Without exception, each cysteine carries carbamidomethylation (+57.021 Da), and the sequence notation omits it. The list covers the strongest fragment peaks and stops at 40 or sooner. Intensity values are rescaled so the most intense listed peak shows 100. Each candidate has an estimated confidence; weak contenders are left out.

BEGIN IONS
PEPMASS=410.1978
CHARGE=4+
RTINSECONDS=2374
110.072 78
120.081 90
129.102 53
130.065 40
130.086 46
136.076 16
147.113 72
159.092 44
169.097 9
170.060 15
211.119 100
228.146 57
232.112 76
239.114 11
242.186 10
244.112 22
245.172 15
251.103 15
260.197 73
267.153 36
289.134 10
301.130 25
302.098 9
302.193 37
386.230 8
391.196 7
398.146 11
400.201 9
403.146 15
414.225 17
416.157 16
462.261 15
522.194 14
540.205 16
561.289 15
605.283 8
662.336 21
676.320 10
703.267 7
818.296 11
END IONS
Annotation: 147.113: y1 | 260.197: y2 | 662.336: y6 | 400.201: y7++ | 228.146: b2 | 414.225: b3 | 561.289: b4 | 676.320: b5 | 129.102: y1-H2O | 130.086: y1-NH3 | 242.186: y2-H2O | 391.196: y7-H2O++ | 211.119: b2-NH3 | 386.230: a3 | 239.114: int HT | 301.130: int YH | 302.098: int GED | 403.146: int TGED | 416.157: int DYH | 605.283: int RWFD | 110.072: imm H | 120.081: imm F | 136.076: imm Y | 159.092: imm W
Rank 1: ARWFDYHTGEDIK (0.99)
Calculated mass: 1636.7634 Da; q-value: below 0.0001; Protein: Sucrase-isomaltase, intestinal (Sis, F8VQM5); Observed mass: 1636.762 Da; Order not fixed by the main ion series: A1-R2, T8-D11

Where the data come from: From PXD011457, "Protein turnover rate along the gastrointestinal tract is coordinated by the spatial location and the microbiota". Species of origin: Mus musculus. Recorded for this sample: fraction: SAX fraction pH 3. The enzyme used for digestion was trypsin. The experiment used HCD for fragmentation.